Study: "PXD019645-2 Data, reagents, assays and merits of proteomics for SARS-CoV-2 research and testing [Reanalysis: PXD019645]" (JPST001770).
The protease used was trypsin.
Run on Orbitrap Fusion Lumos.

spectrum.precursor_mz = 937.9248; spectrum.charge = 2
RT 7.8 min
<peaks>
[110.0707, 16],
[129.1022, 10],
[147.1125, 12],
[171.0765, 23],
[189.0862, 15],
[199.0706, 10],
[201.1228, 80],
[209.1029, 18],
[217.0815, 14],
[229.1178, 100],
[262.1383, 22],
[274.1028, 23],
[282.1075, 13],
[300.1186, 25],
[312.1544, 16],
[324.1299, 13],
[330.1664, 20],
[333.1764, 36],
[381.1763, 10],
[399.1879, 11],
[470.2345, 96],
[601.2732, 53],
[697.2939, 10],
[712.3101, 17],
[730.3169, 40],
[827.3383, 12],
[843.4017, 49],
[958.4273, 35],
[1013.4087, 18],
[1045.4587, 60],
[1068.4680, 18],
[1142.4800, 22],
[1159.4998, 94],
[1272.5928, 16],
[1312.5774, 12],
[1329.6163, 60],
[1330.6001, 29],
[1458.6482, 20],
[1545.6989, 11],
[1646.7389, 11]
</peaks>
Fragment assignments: 147.11 is y1; 262.14 is y2; 333.18 is y3; 470.23 is y4; 601.27 is y5; 730.32 is y6; 843.40 is y7; 958.43 is y8; 1045.46 is y9; 1159.50 is y10; 1272.59 is y11; 1329.62 is y12; 1458.65 is y13; 1646.74 is y15; 229.12 is b2; 330.17 is b3; 129.10 is y1-H2O; 712.31 is y6-H2O; 1142.48 is y10-NH3; 1312.58 is y12-NH3; 312.15 is b3-H2O; 399.19 is b4-H2O; 201.12 is a2; 171.08 is internal TS-H2O; 189.09 is internal TS; 199.07 is internal SE-H2O; 209.10 is internal HA; 217.08 is internal SE; 274.10 is internal SEG; 324.13 is internal HAD; 110.07 is imm. H
Top hit: VETSEGLNSDLEMHADK - 99%
Modified residues: none; Mass error: -0.7 ppm; Bond coverage: 15 of 16